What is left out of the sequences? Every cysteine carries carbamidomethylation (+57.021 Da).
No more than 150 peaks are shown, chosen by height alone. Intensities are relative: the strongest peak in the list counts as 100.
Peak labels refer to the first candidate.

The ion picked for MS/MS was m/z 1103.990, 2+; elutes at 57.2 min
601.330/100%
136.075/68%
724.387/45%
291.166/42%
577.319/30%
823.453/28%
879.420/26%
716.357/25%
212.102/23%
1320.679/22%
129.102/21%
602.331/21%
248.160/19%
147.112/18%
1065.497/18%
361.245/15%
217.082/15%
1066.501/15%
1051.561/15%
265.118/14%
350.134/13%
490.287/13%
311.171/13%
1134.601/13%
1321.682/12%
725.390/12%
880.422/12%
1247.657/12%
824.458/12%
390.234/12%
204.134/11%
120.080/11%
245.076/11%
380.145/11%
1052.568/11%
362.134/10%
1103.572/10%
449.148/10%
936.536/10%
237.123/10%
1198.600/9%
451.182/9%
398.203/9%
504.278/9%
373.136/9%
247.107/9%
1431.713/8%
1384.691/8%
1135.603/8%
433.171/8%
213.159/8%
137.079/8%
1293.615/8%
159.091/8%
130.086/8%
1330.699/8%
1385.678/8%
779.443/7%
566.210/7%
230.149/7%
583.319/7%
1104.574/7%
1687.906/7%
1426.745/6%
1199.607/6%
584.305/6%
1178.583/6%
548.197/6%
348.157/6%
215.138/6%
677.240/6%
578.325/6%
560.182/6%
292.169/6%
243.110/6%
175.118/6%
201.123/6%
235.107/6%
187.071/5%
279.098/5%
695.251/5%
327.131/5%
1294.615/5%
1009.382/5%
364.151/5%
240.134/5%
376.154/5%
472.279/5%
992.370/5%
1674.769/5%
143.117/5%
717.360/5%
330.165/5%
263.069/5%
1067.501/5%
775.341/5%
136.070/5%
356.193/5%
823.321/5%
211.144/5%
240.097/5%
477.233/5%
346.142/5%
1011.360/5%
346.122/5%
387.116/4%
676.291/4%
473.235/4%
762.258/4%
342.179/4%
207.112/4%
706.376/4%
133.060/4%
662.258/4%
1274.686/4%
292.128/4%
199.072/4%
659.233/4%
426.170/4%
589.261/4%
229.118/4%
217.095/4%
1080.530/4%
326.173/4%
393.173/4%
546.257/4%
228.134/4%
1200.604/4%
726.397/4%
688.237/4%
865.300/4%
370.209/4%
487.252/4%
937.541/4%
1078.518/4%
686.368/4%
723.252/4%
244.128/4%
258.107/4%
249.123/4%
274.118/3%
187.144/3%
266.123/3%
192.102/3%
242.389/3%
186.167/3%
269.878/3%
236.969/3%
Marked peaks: y1 +K (147.112), y2 +T (248.160), y3 +L (361.245), y4 +E (490.287), y5 +S (577.319), y6 +F (724.387), y7 +V (823.453), y8 +I (936.536), y9 +D (1051.561), y10 +M(ox) (1198.600), y11 +W (1384.691), b2 +AD (187.071), b3 +Y (350.134), b4 +T (451.182), b5 +D (566.210), b6 +E (695.251), b8 +QW (1009.382), y1-H2O (129.102), y1-NH3 (130.086), y2-H2O (230.149), y4-H2O (472.279), y6-H2O (706.376), y10-CH4SO (1134.601), y11-CH4SO (1320.679), b4-H2O (433.171), b5-H2O (548.197), b6-H2O (677.240), b8-NH3 (992.370), int(SEL) (330.165), int(TDE) (346.122), int(DYT-H2O) (362.134), int(FSE) (364.151), int(DEQ) (373.136), int(M(ox)DI) (376.154), int(DYT) (380.145), int(WM(ox)D) (449.148), int(FSEL) (477.233), F immonium (120.080), Y immonium (136.075), W immonium (159.091), Y immonium iso1 (137.079), y5 iso1 (578.325), y6 iso1 (725.390), y6 iso2 (726.397), y7 iso1 (824.458), y8 iso1 (937.541), y9 iso1 (1052.568), y10-CH4SO iso1 (1135.603), y10 iso1 (1199.607), y10 iso2 (1200.604), y11-CH4SO iso1 (1321.682)
Likeliest peptide: ADYTDEQWM(ox)DIVFSELTK
Confidence in the match: strong, 90%
Runners-up: none close
Mods: oxidation on M9; Molecular formula: C98H143N21O35S; Monoisotopic mass: 2205.9776 Da; Residues the ladder does not order: A1-D2

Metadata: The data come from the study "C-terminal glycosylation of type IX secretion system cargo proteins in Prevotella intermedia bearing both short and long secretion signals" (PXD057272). Species sampled: Prevotella intermedia ATCC 25611 = DSM 20706. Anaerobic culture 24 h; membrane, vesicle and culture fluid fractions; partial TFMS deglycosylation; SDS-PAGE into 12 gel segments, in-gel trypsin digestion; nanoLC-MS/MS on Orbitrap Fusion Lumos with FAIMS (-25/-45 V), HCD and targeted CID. Peptides were generated by digestion with trypsin. Measured on Orbitrap Fusion Lumos.